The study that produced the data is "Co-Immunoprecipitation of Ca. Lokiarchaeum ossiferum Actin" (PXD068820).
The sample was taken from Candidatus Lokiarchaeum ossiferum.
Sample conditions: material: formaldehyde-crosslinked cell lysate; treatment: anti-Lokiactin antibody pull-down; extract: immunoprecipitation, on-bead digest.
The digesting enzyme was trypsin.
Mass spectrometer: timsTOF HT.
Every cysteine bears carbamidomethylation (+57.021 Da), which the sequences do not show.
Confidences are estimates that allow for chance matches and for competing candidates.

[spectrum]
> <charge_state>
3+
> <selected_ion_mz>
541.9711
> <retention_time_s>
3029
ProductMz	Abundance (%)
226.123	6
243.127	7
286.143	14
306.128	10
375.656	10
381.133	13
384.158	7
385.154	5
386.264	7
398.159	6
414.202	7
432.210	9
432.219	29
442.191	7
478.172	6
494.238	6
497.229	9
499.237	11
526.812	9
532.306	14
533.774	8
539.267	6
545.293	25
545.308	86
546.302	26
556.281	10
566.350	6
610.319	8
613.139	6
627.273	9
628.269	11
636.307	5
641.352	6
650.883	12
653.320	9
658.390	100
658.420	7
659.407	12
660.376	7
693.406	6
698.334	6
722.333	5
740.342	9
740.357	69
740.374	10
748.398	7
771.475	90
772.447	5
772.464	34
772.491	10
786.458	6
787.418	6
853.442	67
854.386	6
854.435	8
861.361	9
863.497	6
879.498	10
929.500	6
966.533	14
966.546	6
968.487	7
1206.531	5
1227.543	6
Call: DKPNGDLIILIEQR 0.90
Matched intensity: 50%
Cleavages seen: 6 of 13
Taxon: Candidatus Lokiarchaeum
Order not fixed by the main ion series: D1-D6, E12-R14
Annotation:
226.123 → b2-H2O
432.219 → y3
494.238 → b5-H2O
545.308 → y4
610.319 → int PNGDLI
627.273 → b6
658.390 → y5
740.357 → b7
771.475 → y6
853.442 → b8
966.533 → b9